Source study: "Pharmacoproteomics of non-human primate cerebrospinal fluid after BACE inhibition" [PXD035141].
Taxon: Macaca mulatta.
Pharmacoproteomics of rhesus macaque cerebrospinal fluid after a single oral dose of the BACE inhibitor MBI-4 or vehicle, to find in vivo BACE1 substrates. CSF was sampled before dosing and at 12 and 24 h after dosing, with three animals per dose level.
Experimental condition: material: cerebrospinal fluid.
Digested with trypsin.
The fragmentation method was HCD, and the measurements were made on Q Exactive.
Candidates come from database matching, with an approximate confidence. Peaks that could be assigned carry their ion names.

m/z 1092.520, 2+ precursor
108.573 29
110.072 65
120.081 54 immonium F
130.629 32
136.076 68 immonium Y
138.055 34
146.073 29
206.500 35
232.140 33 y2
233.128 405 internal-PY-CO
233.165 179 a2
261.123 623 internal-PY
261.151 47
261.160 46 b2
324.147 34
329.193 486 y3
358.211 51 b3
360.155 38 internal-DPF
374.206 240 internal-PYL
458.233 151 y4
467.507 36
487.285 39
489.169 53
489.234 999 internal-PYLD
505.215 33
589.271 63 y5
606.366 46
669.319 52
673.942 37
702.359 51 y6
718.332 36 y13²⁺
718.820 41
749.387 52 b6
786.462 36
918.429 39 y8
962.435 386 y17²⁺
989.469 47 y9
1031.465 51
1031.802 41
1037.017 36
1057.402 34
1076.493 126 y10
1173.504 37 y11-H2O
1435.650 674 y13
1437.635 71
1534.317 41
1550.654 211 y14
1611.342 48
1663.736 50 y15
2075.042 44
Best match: LFPYLDPFDSASELMEPGR (prob. 99%)
Intensity explained: 83%; Backbone bonds with an ion: 13 of 18; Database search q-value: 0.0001; Neutral mass: 2183.025 Da; Stretches of unproven order: L1-F2, P7-D9, S12-E13, G18-R19